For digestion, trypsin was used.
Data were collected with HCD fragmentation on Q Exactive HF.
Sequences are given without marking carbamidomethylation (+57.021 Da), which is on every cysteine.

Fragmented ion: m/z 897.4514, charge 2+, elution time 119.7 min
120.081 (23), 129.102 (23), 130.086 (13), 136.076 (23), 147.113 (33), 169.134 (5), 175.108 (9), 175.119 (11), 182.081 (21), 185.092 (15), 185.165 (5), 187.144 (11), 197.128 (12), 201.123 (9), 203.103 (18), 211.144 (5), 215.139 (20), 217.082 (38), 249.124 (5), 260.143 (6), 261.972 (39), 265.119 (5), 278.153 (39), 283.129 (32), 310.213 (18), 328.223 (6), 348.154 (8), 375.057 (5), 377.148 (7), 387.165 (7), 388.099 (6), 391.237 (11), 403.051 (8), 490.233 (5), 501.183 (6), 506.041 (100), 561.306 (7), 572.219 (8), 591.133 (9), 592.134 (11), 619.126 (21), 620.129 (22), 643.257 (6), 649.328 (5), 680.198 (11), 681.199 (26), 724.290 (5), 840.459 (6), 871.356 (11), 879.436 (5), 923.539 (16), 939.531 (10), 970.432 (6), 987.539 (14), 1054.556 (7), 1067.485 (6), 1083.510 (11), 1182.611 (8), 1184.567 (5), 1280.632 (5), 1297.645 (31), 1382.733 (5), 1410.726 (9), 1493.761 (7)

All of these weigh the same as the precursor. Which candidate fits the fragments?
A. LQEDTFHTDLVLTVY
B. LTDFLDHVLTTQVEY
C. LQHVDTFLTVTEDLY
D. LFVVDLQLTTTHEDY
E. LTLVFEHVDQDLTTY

Answer: E (LTLVFEHVDQDLTTY). Matched ions (b and y): 1 for A, 3 for B, 1 for C, 1 for D and 11 for E.

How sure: 99%
Peak identities: imm(F) = 120.081; imm(Y) = 136.076; y(1) = 182.081; a(2) = 187.144; b(2)-H2O = 197.128; b(2) = 215.139; y(2)-H2O = 265.119; y(2) = 283.129; b(3)-H2O = 310.213; b(3) = 328.223; b(11)(2+) = 649.328; b(7) = 840.459; b(8) = 939.531; b(9) = 1054.556; b(10) = 1182.611; b(11) = 1297.645; a(12) = 1382.733; b(12) = 1410.726; b(13)-H2O = 1493.761